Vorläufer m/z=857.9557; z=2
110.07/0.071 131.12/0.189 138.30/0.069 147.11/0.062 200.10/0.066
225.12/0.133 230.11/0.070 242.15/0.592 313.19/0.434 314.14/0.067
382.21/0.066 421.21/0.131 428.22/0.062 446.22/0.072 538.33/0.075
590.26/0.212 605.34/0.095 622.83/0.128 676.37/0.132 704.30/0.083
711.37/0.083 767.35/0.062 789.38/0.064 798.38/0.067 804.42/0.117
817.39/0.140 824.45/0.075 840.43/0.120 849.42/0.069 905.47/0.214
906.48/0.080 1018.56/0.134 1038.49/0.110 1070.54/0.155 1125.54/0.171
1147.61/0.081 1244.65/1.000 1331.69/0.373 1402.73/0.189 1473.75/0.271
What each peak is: 147.11 y1+, 421.21 y3+, 605.34 y5+, 676.37 y6+, 804.42 y7+, 905.47 y8+, 1018.56 y9+, 1147.61 y10+, 1244.65 y11+, 622.83 y11++, 1331.69 y12+, 1402.73 y13+, 1473.75 y14+, 242.15 b2+, 313.19 b3+, 225.12 b2-NH3+, 200.10 int QA, 230.11 int TQ
Top hit: LQAASPELTQAAIME(me)K, 85%
Molecular formula: C74H127N19O25S; Error: -0.2 ppm; Bonds covered: 12 of 15; Protein match: Aromatic-L-amino-acid decarboxylase (DDC, P20711); Taxon: Homo sapiens

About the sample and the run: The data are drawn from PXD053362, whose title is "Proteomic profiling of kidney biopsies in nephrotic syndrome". The sample derives from Homo sapiens. The sample: material: laser-microdissected kidney biopsy tissue (FFPE); clinical group: idiopathic nephrotic syndrome. Cleaved with trypsin. Instrument: Orbitrap Exploris 480, HCD.